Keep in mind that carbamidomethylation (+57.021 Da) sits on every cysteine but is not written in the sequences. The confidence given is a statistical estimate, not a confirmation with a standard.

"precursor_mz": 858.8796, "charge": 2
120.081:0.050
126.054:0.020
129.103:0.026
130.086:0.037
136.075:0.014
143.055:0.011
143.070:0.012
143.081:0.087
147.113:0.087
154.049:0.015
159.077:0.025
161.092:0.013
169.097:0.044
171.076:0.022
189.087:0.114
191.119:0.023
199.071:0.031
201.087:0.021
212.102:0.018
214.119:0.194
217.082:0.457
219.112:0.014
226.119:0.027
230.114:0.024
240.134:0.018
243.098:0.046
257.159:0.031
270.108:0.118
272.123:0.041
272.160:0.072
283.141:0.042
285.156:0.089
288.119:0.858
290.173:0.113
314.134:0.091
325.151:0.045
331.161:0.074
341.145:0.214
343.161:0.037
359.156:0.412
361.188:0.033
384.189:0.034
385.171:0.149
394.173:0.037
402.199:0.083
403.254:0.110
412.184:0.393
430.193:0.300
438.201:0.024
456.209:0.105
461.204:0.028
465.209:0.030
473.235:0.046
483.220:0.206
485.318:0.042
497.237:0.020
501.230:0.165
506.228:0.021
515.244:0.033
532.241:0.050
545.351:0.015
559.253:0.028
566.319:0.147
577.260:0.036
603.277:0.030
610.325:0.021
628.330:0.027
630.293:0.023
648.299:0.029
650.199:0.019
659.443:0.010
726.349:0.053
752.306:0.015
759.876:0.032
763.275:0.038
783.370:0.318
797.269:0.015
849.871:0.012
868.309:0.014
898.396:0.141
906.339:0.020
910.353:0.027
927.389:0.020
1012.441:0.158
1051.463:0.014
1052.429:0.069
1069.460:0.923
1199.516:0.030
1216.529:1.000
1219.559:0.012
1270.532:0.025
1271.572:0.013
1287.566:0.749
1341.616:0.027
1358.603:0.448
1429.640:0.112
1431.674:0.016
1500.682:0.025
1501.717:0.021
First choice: SEAAAAFGNDGCYLE(+14.02)K (prob. 90%)
Calculated monoisotopic mass: 1715.7461 Da
Precursor mass error: -0.8 ppm
Bonds covered: 14 of 15
Observed mass: 1715.745 Da
Order taken from the database: S1-E2
Interpreted peaks:
120.081: imm(F)
129.103: y(1)-H2O
130.086: y(1)-NH3
136.075: imm(Y)
143.081: int AA
147.113: y(1)
189.087: a(2)
191.119: int AF-CO
199.071: b(2)-H2O
201.087: int EA
214.119: int AAA
217.082: b(2)
219.112: int AF
270.108: b(3)-H2O
272.123: int EAA
272.160: y(2)-H2O
285.156: int AAAA
288.119: b(3)
290.173: y(2)
331.161: a(4)
341.145: b(4)-H2O
343.161: int EAAA
359.156: b(4)
361.188: int AAAF
402.199: a(5)
403.254: y(3)
412.184: b(5)-H2O
430.193: b(5)
473.235: a(6)
483.220: b(6)-H2O
501.230: b(6)
566.319: y(4)
630.293: b(7)-H2O
648.299: b(7)
726.349: y(5)
783.370: y(6)
849.871: parent-H2O^2
898.396: y(7)
1012.441: y(8)
1052.429: y(9)-NH3
1069.460: y(9)
1216.529: y(10)
1270.532: y(11)-NH3
1287.566: y(11)
1358.603: y(12)
1429.640: y(13)
1500.682: y(14)

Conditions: The sample under study is from Arabidopsis thaliana. Sample conditions: strain: Col-0; material: root; treatment: biotin 150 µM, 1 h; extract: streptavidin pull-down of biotinylated proteins. Proteolytic enzyme: trypsin. MS instrument: Q Exactive HF. Note that fragments of known charge are reported as if singly charged.